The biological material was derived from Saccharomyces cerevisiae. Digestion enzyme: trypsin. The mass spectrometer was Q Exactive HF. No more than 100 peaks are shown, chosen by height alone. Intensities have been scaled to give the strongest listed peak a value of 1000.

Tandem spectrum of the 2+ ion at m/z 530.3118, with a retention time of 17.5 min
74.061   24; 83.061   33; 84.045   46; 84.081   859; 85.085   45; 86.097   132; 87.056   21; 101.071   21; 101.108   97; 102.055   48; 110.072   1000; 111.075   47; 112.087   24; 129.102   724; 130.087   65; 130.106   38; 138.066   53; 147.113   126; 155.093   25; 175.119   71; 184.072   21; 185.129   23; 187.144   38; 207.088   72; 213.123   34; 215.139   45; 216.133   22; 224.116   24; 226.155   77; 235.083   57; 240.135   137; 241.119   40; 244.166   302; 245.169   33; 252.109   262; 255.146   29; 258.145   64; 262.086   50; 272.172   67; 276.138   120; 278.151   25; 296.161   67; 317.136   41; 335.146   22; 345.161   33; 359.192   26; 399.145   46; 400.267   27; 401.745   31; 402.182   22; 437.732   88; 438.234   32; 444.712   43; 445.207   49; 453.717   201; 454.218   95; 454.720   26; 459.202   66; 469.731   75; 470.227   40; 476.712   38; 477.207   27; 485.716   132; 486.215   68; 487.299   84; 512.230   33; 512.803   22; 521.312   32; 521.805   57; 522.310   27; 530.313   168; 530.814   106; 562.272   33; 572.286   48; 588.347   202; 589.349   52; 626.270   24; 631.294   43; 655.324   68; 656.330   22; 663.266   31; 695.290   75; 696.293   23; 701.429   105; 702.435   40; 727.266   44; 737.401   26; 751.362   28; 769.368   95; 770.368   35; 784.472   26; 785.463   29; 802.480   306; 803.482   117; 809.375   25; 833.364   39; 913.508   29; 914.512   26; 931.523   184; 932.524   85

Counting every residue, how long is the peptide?
Residues: 9.

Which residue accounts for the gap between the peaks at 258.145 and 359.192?
The difference is 101.047, which corresponds to threonine (T), residue mass 101.048.

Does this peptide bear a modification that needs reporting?
No modifications to list.

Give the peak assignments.
  175.119 y1
  272.172 y2
  400.267 y3
  487.299 y4
  588.347 y5
  701.429 y6
  802.480 y7
  401.745 y7 2+
  931.523 y8
  258.145 b2
  359.192 b3
  255.146 y2-NH3
  784.472 y7-H2O
  913.508 y8-H2O
  240.135 b2-H2O
  241.119 b2-NH3
  101.108 a1
  521.312 precursor-H2O 2+
  530.313 precursor 2+
  74.061 imm(T)
  84.045 imm(E-H2O)
  84.081 imm(K-NH3)
  86.097 imm(L/I)
  102.055 imm(E)
  112.087 imm(R-NH3)
  85.085 imm(K-NH3) isotope
  530.814 precursor 2+ isotope
  589.349 y5 isotope
  702.435 y6 isotope
  803.482 y7 isotope
  914.512 y8-H2O isotope
  932.524 y8 isotope

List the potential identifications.
KETLTSKPR (prob. 0.99)

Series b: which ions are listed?
b2 and b3.